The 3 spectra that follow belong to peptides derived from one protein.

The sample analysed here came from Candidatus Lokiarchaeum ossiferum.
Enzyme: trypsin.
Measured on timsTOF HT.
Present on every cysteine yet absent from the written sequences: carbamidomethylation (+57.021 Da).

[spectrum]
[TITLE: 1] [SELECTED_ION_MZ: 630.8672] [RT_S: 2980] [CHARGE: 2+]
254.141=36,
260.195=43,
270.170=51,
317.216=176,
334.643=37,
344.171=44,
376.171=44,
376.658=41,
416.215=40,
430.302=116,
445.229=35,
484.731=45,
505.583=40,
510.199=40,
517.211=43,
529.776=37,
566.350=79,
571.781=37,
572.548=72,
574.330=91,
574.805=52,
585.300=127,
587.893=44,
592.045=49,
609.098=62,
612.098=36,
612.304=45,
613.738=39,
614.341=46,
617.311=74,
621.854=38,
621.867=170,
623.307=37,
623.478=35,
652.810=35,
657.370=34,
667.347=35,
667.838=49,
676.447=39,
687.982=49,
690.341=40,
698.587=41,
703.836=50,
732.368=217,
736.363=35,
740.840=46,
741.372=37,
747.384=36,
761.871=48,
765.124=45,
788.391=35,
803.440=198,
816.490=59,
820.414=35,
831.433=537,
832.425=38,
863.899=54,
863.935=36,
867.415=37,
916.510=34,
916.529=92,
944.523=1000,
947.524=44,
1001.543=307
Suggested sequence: ERGLEFVIGKI, probability 98%
Ion assignments:
260.195,y2+
317.216,y3+
416.215,b7++
430.302,y4+
566.350,y10++
585.300,b5+
621.867,parent-H2O++
676.447,y6+
732.368,b6+
803.440,a7+
831.433,b7+
916.529,a8+
944.523,b8+
1001.543,b9+

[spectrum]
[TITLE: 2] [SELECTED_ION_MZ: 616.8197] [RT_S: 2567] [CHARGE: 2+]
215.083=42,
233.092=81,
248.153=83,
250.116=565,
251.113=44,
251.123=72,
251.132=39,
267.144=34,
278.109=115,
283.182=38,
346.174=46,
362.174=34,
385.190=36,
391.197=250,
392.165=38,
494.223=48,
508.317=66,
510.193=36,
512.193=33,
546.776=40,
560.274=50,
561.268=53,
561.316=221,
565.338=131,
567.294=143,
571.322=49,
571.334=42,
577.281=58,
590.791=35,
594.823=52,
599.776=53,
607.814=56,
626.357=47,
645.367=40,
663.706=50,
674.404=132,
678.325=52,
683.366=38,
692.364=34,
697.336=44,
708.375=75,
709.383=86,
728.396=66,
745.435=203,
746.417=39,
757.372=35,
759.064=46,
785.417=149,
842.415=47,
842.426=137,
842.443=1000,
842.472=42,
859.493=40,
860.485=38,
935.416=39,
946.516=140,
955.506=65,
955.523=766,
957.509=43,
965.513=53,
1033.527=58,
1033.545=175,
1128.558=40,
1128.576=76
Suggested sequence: NYIGGYGFITK, probability 99%
Ion assignments:
250.116,a2+
278.109,b2+
391.197,b3+
508.317,y4+
565.338,y5+
607.814,parent-H2O++
728.396,y6+
785.417,y7+
842.443,y8+
955.523,y9+

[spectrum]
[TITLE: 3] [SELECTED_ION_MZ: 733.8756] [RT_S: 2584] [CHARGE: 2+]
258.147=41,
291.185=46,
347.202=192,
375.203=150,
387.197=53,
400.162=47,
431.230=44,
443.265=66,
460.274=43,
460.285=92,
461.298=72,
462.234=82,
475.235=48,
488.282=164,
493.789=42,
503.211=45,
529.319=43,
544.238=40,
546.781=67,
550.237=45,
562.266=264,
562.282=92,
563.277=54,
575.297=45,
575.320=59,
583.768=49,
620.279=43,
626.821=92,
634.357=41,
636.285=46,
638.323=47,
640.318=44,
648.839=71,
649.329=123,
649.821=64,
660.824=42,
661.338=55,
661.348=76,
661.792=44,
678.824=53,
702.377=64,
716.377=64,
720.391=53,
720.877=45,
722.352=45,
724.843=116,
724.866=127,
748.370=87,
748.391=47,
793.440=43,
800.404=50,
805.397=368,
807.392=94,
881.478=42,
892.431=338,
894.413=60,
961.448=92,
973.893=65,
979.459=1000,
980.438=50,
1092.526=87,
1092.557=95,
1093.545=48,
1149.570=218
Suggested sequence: IGFGISSGSVGAQMR, probability 99%
Ion assignments:
258.147,int. GIS
375.203,b4+
488.282,b5+
546.781,y11++
562.282,y5+
575.297,y12++
575.320,b6+
640.318,y13-NH3++
661.348,y6+
724.866,parent-H2O++
748.370,y7+
805.397,y8+
892.431,y9+
961.448,y10-H2O+
979.459,y10+
1092.557,y11+
1149.570,y12+

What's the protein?
Tungsten-containing aldehyde ferredoxin oxidoreductase (NEF87_000184, A0ABY6HK49).

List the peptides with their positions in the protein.
NYIGGYGFITK (31-41), IGFGISSGSVGAQMR (90-104), ERGLEFVIGKI (618-628).

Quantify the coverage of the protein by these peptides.
Covered: 37 of 628 residues = 6%.